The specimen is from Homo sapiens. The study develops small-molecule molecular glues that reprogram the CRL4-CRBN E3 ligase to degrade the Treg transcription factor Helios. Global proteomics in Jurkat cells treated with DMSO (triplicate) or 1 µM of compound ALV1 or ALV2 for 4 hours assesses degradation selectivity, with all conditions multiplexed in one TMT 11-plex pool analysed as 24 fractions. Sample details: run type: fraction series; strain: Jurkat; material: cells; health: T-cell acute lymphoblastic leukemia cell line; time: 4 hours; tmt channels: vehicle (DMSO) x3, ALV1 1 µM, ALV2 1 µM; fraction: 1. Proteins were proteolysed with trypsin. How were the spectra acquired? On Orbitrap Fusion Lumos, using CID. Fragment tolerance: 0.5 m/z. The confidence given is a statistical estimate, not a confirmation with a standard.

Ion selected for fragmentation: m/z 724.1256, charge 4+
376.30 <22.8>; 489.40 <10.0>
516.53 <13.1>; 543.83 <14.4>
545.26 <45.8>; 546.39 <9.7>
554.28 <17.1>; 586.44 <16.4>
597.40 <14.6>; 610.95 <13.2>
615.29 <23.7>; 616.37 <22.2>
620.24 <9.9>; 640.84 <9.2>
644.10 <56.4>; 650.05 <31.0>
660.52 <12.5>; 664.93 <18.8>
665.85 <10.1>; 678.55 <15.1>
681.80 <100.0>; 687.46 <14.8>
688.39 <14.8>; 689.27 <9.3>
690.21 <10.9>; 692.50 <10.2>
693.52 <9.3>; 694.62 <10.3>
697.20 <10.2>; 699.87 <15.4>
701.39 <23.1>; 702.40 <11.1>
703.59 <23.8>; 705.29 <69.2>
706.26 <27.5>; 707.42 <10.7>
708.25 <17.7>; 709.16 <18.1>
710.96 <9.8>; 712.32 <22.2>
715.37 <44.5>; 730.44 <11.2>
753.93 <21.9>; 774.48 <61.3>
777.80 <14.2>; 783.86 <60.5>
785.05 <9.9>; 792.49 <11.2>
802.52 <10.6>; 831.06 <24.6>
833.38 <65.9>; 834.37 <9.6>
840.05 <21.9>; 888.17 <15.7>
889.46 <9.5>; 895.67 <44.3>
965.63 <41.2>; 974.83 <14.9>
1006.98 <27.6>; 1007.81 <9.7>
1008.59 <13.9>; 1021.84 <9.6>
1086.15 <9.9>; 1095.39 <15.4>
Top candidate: [+229.1629]-TM[+15.9949]HHLLLEVEVIEGTLQC[+57.0215]PESGR, probability 0.99
Modified residues: a TMT 6/10/11-plex tag on the N-terminus, oxidation on M2 and carbamidomethylation on C18; Molecular formula: C121[13C]4H206N33[15N]O40S2; Calculated monoisotopic mass: 2892.4677 Da; Precursor mass error: +1.9 ppm; Cleavages seen: 10 of 22; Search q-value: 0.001; Protein: Multifunctional methyltransferase subunit TRM112-like protein (TRMT112, Q9UI30); Residues whose order the peaks leave open: T1-H3, H4-E8, E10-V11, G14-T15, P19-R23
Identified fragments: y6 705.29, y7 833.38, b11²⁺ 774.48, b18³⁺ 783.86, y5 545.26, b13²⁺ 895.67, b15-H2O²⁺ 965.63, b15³⁺ 650.05, y6 M+1 706.26, b12²⁺ 831.06, b3 615.29, b17²⁺ 1095.39, b15²⁺ 974.83, b8²⁺ 610.95, b9²⁺ 660.52, y5 M+1 546.39, y7 M+1 834.37